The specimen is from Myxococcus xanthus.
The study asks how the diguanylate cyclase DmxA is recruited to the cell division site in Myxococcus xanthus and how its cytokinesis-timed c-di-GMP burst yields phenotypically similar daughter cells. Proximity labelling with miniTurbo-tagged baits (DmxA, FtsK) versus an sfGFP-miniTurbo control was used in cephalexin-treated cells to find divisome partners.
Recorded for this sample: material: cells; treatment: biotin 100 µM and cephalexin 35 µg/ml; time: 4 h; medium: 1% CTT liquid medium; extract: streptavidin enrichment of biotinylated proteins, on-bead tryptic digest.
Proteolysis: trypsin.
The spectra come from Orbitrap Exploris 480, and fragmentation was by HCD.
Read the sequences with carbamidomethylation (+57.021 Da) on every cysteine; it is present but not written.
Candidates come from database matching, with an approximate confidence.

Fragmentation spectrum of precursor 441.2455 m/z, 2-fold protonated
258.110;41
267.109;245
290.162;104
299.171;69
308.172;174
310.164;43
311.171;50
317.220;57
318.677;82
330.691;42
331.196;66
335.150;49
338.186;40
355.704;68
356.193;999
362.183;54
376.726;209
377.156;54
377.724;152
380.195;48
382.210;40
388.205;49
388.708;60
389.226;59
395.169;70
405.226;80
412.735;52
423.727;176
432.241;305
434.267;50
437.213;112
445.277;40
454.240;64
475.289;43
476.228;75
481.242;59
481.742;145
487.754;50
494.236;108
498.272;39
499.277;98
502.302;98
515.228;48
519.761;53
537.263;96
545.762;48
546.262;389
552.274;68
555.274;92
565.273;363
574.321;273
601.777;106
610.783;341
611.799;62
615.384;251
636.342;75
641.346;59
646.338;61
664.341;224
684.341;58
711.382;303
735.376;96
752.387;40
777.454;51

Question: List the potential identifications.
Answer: EHLNAVAK (secure, 99%)

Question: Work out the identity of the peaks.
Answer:
m/z 317.220: y3
m/z 502.302: y5
m/z 615.384: y6
m/z 376.726: y7++
m/z 267.109: b2
m/z 380.195: b3
m/z 494.236: b4
m/z 565.273: b5
m/z 664.341: b6
m/z 735.376: b7
m/z 362.183: b3-H2O
m/z 476.228: b4-H2O
m/z 646.338: b6-H2O
m/z 432.241: precursor-H2O++
m/z 299.171: int. LNA
m/z 356.193: int. NAVA

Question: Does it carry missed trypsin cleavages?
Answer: Zero missed sites.

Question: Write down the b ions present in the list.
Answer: b2, b3, b4, b5, b6 and b7.

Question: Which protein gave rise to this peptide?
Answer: Cyclic nucleotide-binding protein (BHS09_12080, A0AAE6FYN7), residues 269 to 276 (other genes whose proteins hold it: 1).

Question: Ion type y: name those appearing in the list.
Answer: y3, y5, y6 and y7.